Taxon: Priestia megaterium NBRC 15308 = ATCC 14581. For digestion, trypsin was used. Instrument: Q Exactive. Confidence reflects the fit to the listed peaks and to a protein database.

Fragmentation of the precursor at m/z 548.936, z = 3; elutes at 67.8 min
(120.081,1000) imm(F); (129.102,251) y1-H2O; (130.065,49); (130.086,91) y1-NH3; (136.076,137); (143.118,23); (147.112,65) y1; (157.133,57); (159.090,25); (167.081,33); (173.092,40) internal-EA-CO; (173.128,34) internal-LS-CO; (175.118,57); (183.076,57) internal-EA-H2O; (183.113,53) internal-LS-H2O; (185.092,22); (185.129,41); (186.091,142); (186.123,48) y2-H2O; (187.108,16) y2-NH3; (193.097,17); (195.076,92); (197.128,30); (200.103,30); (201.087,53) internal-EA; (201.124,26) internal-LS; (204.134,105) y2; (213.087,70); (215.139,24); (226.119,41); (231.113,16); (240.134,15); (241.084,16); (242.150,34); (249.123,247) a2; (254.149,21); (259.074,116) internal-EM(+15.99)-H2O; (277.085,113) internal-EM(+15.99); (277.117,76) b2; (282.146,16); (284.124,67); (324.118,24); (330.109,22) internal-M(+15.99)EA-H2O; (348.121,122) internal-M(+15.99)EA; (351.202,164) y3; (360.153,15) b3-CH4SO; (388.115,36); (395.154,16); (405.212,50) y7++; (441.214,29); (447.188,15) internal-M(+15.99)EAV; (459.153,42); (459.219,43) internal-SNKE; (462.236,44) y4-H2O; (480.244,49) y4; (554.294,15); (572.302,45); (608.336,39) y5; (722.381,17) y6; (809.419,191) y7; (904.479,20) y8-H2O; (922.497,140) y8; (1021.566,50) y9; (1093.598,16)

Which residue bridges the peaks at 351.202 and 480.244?
The spacing of 129.042 matches glutamate (E), whose residue mass is 129.043.

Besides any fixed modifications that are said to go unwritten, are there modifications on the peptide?
Yep: oxidation on M3.

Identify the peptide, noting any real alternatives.
FEM(+15.99)EAVLSNKEFGK
Confidence: 0.99

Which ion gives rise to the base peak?
The ion at m/z 120.081 is imm(F), corresponding to the immonium ion of phenylalanine.

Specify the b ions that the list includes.
b2.

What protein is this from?
Uncharacterized protein (BG04_3628, A0A0B6AL41), residues 13 to 26.

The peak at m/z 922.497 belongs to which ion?
m/z 922.497 is y8: the last 8 residues (LSNKEFGK), charge 1+.